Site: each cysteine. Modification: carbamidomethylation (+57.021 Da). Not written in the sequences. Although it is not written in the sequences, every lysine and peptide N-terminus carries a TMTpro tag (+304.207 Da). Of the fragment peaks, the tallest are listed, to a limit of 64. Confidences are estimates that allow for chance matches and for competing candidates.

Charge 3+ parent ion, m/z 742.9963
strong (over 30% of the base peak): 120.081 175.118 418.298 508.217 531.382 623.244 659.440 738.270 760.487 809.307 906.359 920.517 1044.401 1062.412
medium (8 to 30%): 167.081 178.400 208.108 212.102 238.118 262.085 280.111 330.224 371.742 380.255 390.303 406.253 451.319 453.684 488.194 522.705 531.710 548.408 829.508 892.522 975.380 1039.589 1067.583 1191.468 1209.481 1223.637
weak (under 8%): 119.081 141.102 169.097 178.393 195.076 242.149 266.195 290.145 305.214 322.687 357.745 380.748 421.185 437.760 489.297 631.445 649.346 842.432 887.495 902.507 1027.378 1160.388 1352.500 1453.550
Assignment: LLQTCFSS(ph)PADDSMDR 0.98
PTMs: phosphorylation on S8
Formula: C83[13C]7H145N22[15N]2O35PS2
Calculated monoisotopic mass: 2225.9659 Da
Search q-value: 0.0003
Taxon: Homo sapiens
Neutral mass: 2225.967 Da
Order not fixed by the main ion series: S7-S8
Ions assigned:
b2 531.382
y8 906.359
b1 418.298
b3 659.440
immonium F 120.081
y6 738.270
y4 508.217
b4 760.487
y5 623.244
b5 920.517
y10-98 1062.412
y7 809.307
y1 175.118
y9-98 975.380
y8(2+) 453.684
a5 892.522
y9-98(2+) 488.194
b8-98 1223.637
a1 390.303
y11-98 1209.481
b6 1067.583
y10-98(2+) 531.710
a6 1039.589
int TC 262.085
b5-18 902.507
int PA-28 141.102
y3 421.185
intact tag 305.214
y2 290.145
y10 1160.388
a3 631.445
int LQ 242.149
int PA 169.097

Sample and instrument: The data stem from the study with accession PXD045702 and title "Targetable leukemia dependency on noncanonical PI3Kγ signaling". Organism(s): Homo sapiens. Digestion of the proteins employed trypsin. Fragmentation was carried out by HCD, with Orbitrap Fusion Lumos as the instrument.